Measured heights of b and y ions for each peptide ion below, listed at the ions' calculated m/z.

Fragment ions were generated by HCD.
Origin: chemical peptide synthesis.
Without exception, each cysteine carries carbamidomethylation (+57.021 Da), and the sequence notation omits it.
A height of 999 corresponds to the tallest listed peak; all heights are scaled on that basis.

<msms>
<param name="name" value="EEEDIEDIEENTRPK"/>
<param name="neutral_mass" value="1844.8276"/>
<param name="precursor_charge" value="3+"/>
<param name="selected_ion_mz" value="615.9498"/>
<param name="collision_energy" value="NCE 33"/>
<mz>147.11 244.17 259.09 400.27 437.22 493.77 501.31 503.16 551.28 615.36 615.80 672.34 729.86 744.40 794.38 873.44 986.53 1101.55 1230.60</mz>
<intensity>323 312 152 96 147 159 218 102 367 297 598 454 323 515 215 999 209 332 289</intensity>
<annotation>"y1" "y2" "b2" "y3" "y7++" "y8++" "y4" "b4" "y9++" "y5" "y10++" "y11++" "y12++" "y6" "y13++" "y7" "y8" "y9" "y10"</annotation>
</msms>

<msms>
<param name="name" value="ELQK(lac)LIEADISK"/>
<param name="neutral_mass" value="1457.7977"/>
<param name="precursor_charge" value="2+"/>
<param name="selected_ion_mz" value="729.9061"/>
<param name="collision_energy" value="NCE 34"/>
<mz>147.11 234.14 243.13 347.23 371.19 462.26 533.29 571.31 662.34 684.39 775.42 888.50 1088.62 1216.68</mz>
<intensity>437 478 331 323 215 270 465 165 698 66 953 999 499 128</intensity>
<annotation>"y1" "y2" "b2" "y3" "b3" "y4" "y5" "b4" "y6" "b5" "y7" "y8" "y9" "y10"</annotation>
</msms>

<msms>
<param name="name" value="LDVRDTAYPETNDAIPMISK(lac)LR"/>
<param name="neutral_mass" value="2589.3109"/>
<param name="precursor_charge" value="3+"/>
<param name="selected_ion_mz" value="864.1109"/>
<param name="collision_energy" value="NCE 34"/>
<mz>175.12 229.12 288.20 328.19 488.32 688.44 700.36 781.36 1052.01 1132.07 1181.61</mz>
<intensity>999 550 292 239 274 424 141 151 219 671 310</intensity>
<annotation>"y1" "b2" "y2" "b3" "y3" "y5" "b6" "b14++" "b19++" "y19++" "y20++"</annotation>
</msms>

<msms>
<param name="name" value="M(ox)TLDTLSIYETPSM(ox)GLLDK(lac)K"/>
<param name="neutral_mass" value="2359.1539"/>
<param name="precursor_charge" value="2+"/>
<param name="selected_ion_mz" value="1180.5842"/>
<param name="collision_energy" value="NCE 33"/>
<mz>147.11 249.09 347.23 362.17 462.26 477.20 575.34 578.25 688.42 691.33 745.45 778.37 892.48 979.51 1076.57 1177.61 1306.66 1469.72 1582.80 1669.84 1782.92</mz>
<intensity>73 999 786 469 296 497 345 291 113 99 325 123 114 74 737 314 118 281 71 120 51</intensity>
<annotation>"y1" "b2" "y2" "b3" "y3" "b4" "y4" "b5" "y5" "b6" "y6" "b7" "y7" "y8" "y9" "y10" "y11" "y12" "y13" "y14" "y15"</annotation>
</msms>

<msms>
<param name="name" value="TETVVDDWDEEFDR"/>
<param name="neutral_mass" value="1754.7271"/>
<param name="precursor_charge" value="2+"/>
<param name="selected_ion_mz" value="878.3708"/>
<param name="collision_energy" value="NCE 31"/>
<mz>175.12 231.10 290.15 332.15 431.21 556.22 566.26 695.30 810.33 996.41 1111.43 1226.46 1325.53 1424.60 1525.64</mz>
<intensity>999 816 38 638 109 20 293 234 278 311 239 462 353 266 57</intensity>
<annotation>"y1" "b2" "y2" "b3" "b4" "y8++" "y4" "y5" "y6" "y7" "y8" "y9" "y10" "y11" "y12"</annotation>
</msms>

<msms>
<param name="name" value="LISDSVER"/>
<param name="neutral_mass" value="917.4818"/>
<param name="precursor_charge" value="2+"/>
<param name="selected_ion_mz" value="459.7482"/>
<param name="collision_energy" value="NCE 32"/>
<mz>175.12 227.18 303.15 304.16 314.21 403.23 429.23 490.26 516.27 605.29 692.32 744.38 805.41</mz>
<intensity>115 150 1 10 16 34 6 178 5 86 999 1 124</intensity>
<annotation>"y1" "b2" "y5++" "y2" "b3" "y3" "b4" "y4" "b5" "y5" "y6" "b7" "y7"</annotation>
</msms>

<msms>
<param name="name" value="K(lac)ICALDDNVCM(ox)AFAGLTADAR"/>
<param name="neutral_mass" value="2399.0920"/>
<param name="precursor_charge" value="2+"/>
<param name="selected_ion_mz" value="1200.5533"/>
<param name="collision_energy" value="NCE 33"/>
<mz>175.12 246.16 314.21 361.18 432.22 533.27 646.35 703.37 774.41 921.48 992.52 1139.55</mz>
<intensity>288 999 368 106 121 372 108 443 462 330 246 95</intensity>
<annotation>"y1" "y2" "b2" "y3" "y4" "y5" "y6" "y7" "y8" "y9" "y10" "y11"</annotation>
</msms>

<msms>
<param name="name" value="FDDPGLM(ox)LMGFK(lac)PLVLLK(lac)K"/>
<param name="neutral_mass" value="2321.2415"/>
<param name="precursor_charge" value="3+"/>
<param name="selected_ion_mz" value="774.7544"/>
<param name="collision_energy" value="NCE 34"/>
<mz>147.11 263.10 347.23 378.13 441.80 460.31 573.40 645.29 672.47 765.97 785.55 792.32 882.60 905.41 1082.72 1093.47 1240.54 1286.81</mz>
<intensity>136 104 413 82 85 218 217 113 215 234 99 149 999 135 102 69 76 101</intensity>
<annotation>"y1" "b2" "y2" "b3" "y7++" "y3" "y4" "b6" "y5" "y12++" "y6" "b7" "y7" "b8" "y8" "b10" "b11" "y10"</annotation>
</msms>

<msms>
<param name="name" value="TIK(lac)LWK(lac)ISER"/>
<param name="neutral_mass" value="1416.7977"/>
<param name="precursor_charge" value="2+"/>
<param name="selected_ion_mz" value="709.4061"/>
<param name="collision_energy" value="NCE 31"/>
<mz>175.12 215.14 304.16 357.71 391.19 415.26 445.74 502.28 504.28 514.31 528.34 602.34 704.39 714.42 890.47 1003.56 1027.62 1114.65 1203.67</mz>
<intensity>403 179 74 11 370 577 101 50 351 7 99 133 434 20 938 999 14 11 614</intensity>
<annotation>"y1" "b2" "y2" "b5++" "y3" "b3" "y6++" "y7++" "y4" "b7++" "b4" "y8++" "y5" "b5" "y6" "y7" "b7" "b8" "y8"</annotation>
</msms>

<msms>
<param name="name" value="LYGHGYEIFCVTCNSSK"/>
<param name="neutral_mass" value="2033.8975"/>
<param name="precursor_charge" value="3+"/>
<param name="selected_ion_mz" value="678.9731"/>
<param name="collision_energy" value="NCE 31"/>
<mz>147.11 234.14 277.15 321.18 334.18 398.19 410.68 435.22 478.20 528.26 540.76 595.25 608.28 691.32 696.30 795.37 820.36 933.45 955.40 1080.51 1102.47 1240.55 1339.61</mz>
<intensity>442 98 20 66 104 150 81 416 32 55 39 241 36 254 999 555 500 267 360 457 18 30 30</intensity>
<annotation>"y1" "y2" "b2" "y3" "b3" "y7++" "b7++" "y4" "y8++" "b5" "b9++" "y5" "y10++" "b6" "y6" "y7" "b7" "b8" "y8" "b9" "y9" "b10" "b11"</annotation>
</msms>